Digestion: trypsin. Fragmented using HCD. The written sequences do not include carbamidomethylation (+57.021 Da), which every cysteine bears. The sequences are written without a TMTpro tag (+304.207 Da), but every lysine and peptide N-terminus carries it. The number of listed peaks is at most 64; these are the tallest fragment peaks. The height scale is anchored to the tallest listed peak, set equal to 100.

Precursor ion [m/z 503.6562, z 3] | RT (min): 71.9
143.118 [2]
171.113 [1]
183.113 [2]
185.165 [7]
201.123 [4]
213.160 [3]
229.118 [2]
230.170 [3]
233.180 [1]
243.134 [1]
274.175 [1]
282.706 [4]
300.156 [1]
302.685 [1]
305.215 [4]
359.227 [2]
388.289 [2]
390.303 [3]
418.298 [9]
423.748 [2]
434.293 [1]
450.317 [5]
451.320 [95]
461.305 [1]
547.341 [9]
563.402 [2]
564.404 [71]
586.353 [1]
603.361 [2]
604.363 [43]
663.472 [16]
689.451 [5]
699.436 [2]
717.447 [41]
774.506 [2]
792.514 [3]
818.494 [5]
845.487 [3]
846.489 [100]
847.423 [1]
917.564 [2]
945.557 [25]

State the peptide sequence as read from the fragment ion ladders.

Precursor record: m/z 503.6562 | charge 3+ | neutral mass 1507.947 Da.

y ions in order from the C-terminus, measured from water plus a proton (19.018):
y1 451.320: +432.302 = K(+304.21)
y2 564.404: +113.084 = L/I
y3 663.472: +99.068 = V
y4 792.514: +129.042 = E
Spacing between the final y ion and MH+: 716.44 = a stretch of undetermined residues

b series, N-terminal end first, starting from the mass of a proton (1.007):
b1 418.298: +417.291 = L/I with the terminal +304.21
b2 547.341: +129.043 = E
b3 604.363: +57.022 = G
b4 717.447: +113.084 = L/I
b5 846.489: +129.042 = E
b6 945.557: +99.068 = V
Remaining mass between the last b ion and MH+ - H2O: 545.39 = a gap, perhaps K(+304.21) + L/I

The assignment is IEGLEVLK, and calculation gives its mass as 1507.947 Da. The mass differences alone cannot distinguish L from I.

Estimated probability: 99%
Peaks accounted for: 143.118 is internal GL-CO; 171.113 is internal GL; 185.165 is internal VL-CO; 201.123 is internal EV-CO; 213.160 is internal VL; 229.118 is internal EV; 243.134 is internal LE; 282.706 is y_2++; 300.156 is internal EGL; 305.215 is intact tag; 390.303 is a_1; 418.298 is b_1; 434.293 is y_1-NH3; 451.320 is y_1; 547.341 is b_2; 564.404 is y_2; 586.353 is b_3-H2O; 604.363 is b_3; 663.472 is y_3; 689.451 is a_4; 699.436 is b_4-H2O; 717.447 is b_4; 774.506 is y_4-H2O; 792.514 is y_4; 818.494 is a_5; 846.489 is b_5; 917.564 is a_6; 945.557 is b_6